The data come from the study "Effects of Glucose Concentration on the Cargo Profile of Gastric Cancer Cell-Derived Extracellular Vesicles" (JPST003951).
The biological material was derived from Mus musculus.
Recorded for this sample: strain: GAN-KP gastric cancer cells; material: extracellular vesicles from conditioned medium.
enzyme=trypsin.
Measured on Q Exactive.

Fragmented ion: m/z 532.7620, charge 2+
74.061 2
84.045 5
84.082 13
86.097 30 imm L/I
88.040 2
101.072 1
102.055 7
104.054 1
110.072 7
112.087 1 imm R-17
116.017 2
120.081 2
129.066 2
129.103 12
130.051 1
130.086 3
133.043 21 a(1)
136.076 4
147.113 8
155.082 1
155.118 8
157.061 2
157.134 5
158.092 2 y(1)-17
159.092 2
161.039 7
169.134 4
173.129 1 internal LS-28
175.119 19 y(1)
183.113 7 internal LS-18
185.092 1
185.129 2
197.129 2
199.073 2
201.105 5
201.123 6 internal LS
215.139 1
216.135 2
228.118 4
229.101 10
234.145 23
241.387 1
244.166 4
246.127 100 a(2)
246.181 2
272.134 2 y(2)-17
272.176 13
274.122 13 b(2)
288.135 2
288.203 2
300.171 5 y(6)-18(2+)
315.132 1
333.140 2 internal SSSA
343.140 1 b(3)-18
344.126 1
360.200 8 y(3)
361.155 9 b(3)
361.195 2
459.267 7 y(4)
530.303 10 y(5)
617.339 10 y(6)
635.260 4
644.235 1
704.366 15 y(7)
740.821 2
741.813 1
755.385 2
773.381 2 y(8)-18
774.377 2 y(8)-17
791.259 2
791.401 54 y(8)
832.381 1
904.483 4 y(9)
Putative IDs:
1. C[+57.0215]LSSSAVANR (prob. 99%)
Modifications: carbamidomethylation on C1
Formula: C41H73N15O16S
Monoisotopic mass: 1063.5080 Da
Matched intensity: 63%
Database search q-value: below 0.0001
Measured neutral mass: 1063.509 Da
Residues whose order the peaks leave open: A8-N9